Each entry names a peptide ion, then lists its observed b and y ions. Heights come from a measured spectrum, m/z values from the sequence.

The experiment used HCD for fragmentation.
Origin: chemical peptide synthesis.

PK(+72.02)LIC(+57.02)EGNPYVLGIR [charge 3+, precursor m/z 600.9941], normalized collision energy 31
175.119:94 = y1
288.203:30 = y2
298.176:37 = b2
345.224:65 = y3
409.250:64 = y7²⁺
411.260:42 = b3
458.309:59 = y4
466.272:7 = y8²⁺
492.745:3 = b8²⁺
524.344:47 = b4
557.377:79 = y5
559.304:11 = y10²⁺
622.803:12 = b10²⁺
684.375:9 = b5
720.440:39 = y6
728.879:4 = b12²⁺
757.390:2 = b13²⁺
813.932:41 = b14²⁺
817.493:100 = y7
870.439:22 = b7
931.536:7 = y8
988.557:6 = y9
1244.598:3 = b10

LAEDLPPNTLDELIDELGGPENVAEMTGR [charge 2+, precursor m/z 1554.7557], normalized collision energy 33
175.119:19 = y1
185.128:26 = b2
232.140:11 = y2
333.188:19 = y3
429.198:37 = b4
464.229:34 = y4
593.271:27 = y5
664.308:61 = y6
877.420:25 = y8
1103.515:45 = y10
1160.536:36 = y11
1217.558:100 = y12
1284.118:55 = y24²⁺
1330.642:42 = y13
1459.685:35 = y14
1574.712:48 = y15
1687.796:18 = y16
1800.880:16 = y17
1929.922:14 = y18

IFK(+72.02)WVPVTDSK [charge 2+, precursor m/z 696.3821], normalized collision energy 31
147.113:10 = y1
234.145:14 = y2
261.160:10 = b2
275.148:2 = y5²⁺
349.172:9 = y3
422.242:1 = b6²⁺
450.219:13 = y4
461.276:34 = b3
549.288:5 = y5
566.306:3 = y9²⁺
623.329:1 = b10²⁺
646.341:100 = y6
647.355:35 = b4
745.409:29 = y7
746.424:11 = b5
931.488:29 = y8
1043.592:1 = b8
1131.604:12 = y9
1158.619:1 = b9
1245.651:1 = b10
1278.673:2 = y10

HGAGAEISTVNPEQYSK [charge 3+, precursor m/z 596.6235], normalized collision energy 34
147.113:11 = y1
195.088:6 = b2
199.108:3 = y3²⁺
234.145:10 = y2
262.117:3 = b6²⁺
266.125:3 = b3
318.659:8 = b7²⁺
323.146:3 = b4
362.175:3 = b8²⁺
376.185:14 = y6²⁺
394.183:19 = b5
397.208:11 = y3
433.206:3 = y7²⁺
462.233:1 = b10²⁺
523.226:100 = b6
525.267:15 = y4
636.310:35 = b7
654.309:7 = y5
723.342:9 = b8
751.362:66 = y6
797.391:1 = y15²⁺
821.379:1 = b16²⁺
824.390:13 = b9
865.405:40 = y7
923.458:4 = b10
964.473:9 = y8
1037.501:4 = b11
1065.521:5 = y9
1152.553:6 = y10

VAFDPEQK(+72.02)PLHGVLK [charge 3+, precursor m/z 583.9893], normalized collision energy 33
147.113:19 = y1
171.113:60 = b2
260.197:13 = y2
277.176:1 = y5²⁺
318.181:4 = b3
359.265:2 = y3
382.245:3 = y7²⁺
416.287:20 = y4
433.208:4 = b4
482.303:2 = y8²⁺
494.243:1 = b8²⁺
546.332:8 = y9²⁺
553.346:16 = y5
610.854:6 = y10²⁺
659.304:1 = b6
659.380:100 = y11²⁺
666.430:4 = y6
716.893:13 = y12²⁺
763.482:80 = y7
790.428:6 = y13²⁺
825.946:5 = y14²⁺
963.599:22 = y8
1091.657:13 = y9
1220.700:9 = y10
1317.753:12 = y11
1432.779:1 = y12

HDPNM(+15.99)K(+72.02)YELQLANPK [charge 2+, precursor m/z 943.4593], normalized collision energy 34
147.113:63 = y1
244.166:85 = y2
253.093:100 = b2
358.208:23 = y3
429.246:9 = y4
542.330:20 = y5
670.388:9 = y6
783.472:11 = y7
817.416:25 = y13²⁺
1075.578:19 = y9
1103.446:19 = b8
1216.530:8 = b9
1275.694:10 = y10
1457.673:11 = b11

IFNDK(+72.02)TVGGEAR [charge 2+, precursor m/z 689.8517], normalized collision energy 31
175.119:8 = y1
246.156:7 = y2
261.160:9 = b2
375.199:1 = y3
375.203:1 = b3
432.220:4 = y4
445.241:1 = y8²⁺
489.242:15 = y5
559.775:1 = y10²⁺
588.310:10 = y6
689.358:21 = y7
690.346:100 = b5
791.393:1 = b6
889.474:8 = y8
890.462:3 = b7
1004.501:5 = y9
1004.505:5 = b9
1118.544:14 = y10
1133.547:1 = b10
1204.584:1 = b11
1265.612:2 = y11

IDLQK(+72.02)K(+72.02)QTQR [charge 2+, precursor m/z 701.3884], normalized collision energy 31
175.119:51 = y1
229.118:100 = b2
303.178:13 = y2
342.202:20 = b3
404.225:27 = y3
466.762:7 = y6²⁺
470.261:10 = b4
530.791:12 = y7²⁺
532.284:44 = y4
550.303:2 = b8²⁺
587.333:11 = y8²⁺
732.400:66 = y5
870.493:3 = b6
932.516:59 = y6
998.552:3 = b7
1060.575:13 = y7
1173.659:12 = y8
1288.686:14 = y9